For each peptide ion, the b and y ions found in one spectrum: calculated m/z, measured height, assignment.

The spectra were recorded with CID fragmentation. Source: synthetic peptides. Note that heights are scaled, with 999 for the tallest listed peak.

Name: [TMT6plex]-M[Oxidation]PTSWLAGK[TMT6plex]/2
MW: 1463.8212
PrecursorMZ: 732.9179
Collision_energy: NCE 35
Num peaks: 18
376.276 220 y1
377.206 350 b1
433.297 350 y2
445.768 20 y6++
474.258 40 b2
504.334 370 y3
544.819 60 y8++
575.306 60 b3
617.418 220 y4
662.338 80 b4
803.498 150 y5
848.417 110 b5
890.530 140 y6
961.501 170 b6
991.577 60 y7
1032.539 130 b7
1088.630 999 y8
1089.560 919 b8

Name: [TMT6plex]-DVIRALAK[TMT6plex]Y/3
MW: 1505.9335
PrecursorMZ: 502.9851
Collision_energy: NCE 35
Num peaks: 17
182.081 20 y1
345.197 220 b1
357.229 280 b4++
392.748 30 b5++
444.266 170 b2
449.290 999 b6++
475.803 30 y6++
484.808 40 b7++
532.345 60 y7++
539.339 220 y2
557.350 130 b3
581.879 450 y8++
610.376 320 y3
663.437 10 b8++
723.460 110 y4
794.497 180 y5
968.609 10 b7

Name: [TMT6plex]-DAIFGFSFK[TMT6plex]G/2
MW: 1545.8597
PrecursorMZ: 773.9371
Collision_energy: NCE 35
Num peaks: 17
345.197 450 b1
416.234 579 b2
433.297 150 y2
529.318 689 b3
580.366 170 y3
667.398 390 y4
676.387 380 b4
733.408 220 b5
736.421 669 b9++
814.466 180 y5
871.488 689 y6
880.477 230 b6
967.509 130 b7
1018.556 999 y7
1114.577 50 b8
1131.640 290 y8
1202.677 290 y9

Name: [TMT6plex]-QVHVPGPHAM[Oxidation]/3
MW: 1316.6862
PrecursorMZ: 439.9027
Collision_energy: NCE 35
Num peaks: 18
166.053 20 y1
237.090 30 y2
297.682 999 b3++
313.142 210 y6++
347.216 679 b4++
358.229 10 b1
362.676 50 y7++
424.253 40 b6++
431.205 20 y8++
457.297 70 b2
471.202 10 y4
528.224 20 y5
541.309 80 b8++
576.827 30 b9++
594.356 220 b3
625.276 819 y6
693.424 90 b4
724.345 30 y7

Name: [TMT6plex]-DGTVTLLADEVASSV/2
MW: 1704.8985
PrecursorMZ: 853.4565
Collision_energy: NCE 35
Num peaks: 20
292.150 38 y3
345.197 77 b1
363.187 77 y4
462.256 77 y5
503.266 77 b3
591.298 38 y6
602.335 346 b4
703.382 154 b5
706.325 192 y7
777.362 768 y8
816.466 922 b6
890.447 500 y9
929.551 999 b7
1000.588 807 b8
1003.531 77 y10
1104.578 231 y11
1115.615 192 b9
1244.657 384 b10
1343.726 538 b11
1414.763 269 b12

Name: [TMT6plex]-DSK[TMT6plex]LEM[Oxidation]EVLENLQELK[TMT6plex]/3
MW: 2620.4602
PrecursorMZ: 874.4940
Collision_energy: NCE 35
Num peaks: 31
345.197 190 b1
376.276 428 y1
451.789 95 b4++
489.360 476 y2
516.310 333 b5++
589.828 95 b6++
608.361 95 y8++
618.402 571 y3
654.349 476 b7++
657.895 95 y9++
703.884 856 b8++
746.461 951 y4
760.426 619 b9++
795.934 48 y11++
824.947 999 b10++
859.545 333 y5
860.455 143 y12++
881.969 571 b11++
902.571 95 b4
938.511 571 b12++
973.588 523 y6
1002.540 523 b13++
1031.614 95 b5
1067.061 666 b14++
1102.631 380 y7
1123.603 333 b15++
1139.142 238 y15++
1215.715 333 y8
1314.783 95 y9
1406.760 48 b8
1590.861 48 y11

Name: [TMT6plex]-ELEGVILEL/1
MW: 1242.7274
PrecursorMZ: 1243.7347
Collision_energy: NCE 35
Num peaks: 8
359.213 30 b1
472.297 60 b2
601.339 210 b3
658.361 300 b4
757.429 749 b5
870.513 909 b6
983.597 709 b7
1112.640 999 b8

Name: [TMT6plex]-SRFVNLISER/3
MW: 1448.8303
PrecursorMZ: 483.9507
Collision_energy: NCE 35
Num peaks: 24
175.119 220 y1
237.155 70 b2++
252.642 10 y4++
304.162 10 y2
310.690 20 b3++
317.202 20 b1
360.224 10 b4++
391.194 200 y3
417.245 150 b5++
473.787 310 b6++
489.274 20 y8++
504.278 190 y4
530.329 350 b7++
567.325 20 y9++
573.845 220 b8++
617.362 100 y5
638.367 999 b9++
719.440 10 b4
731.405 100 y6
830.473 20 y7
833.483 10 b5
946.567 40 b6
977.541 20 y8
1059.651 10 b7

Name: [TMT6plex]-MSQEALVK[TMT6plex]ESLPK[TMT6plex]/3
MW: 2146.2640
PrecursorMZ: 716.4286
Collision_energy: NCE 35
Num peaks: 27
361.211 100 b1
376.276 110 y1
448.243 60 b2
473.328 999 y2
576.301 70 b3
580.376 270 y6++
586.413 110 y3
629.910 190 y7++
673.445 699 y4
686.452 140 y8++
705.344 150 b4
721.971 80 y9++
737.921 500 b9++
776.381 160 b5
781.437 629 b10++
786.492 150 y10++
802.487 190 y5
837.979 689 b11++
850.522 90 y11++
886.505 30 b12++
889.465 210 b6
894.038 420 y12++
988.534 210 b7
1159.745 70 y6
1258.813 30 y7
1474.834 10 b9
1674.950 30 b11

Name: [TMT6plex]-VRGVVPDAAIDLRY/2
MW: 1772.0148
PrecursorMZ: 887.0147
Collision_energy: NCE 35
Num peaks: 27
329.239 10 b1
338.182 10 y2
451.266 729 y3
468.743 10 y8++
476.793 30 b7++
485.340 40 b2
547.830 30 b9++
566.293 20 y4
604.372 20 b10++
641.430 20 b4
661.885 140 b11++
718.427 30 b12++
740.498 80 b5
750.414 10 y6
796.478 330 b13++
821.452 649 y7
837.551 20 b6
936.479 30 y8
952.578 759 b7
1023.615 20 b8
1033.531 50 y9
1094.652 20 b9
1132.600 20 y10
1207.736 40 b10
1288.690 70 y12
1322.763 999 b11
1435.847 20 b12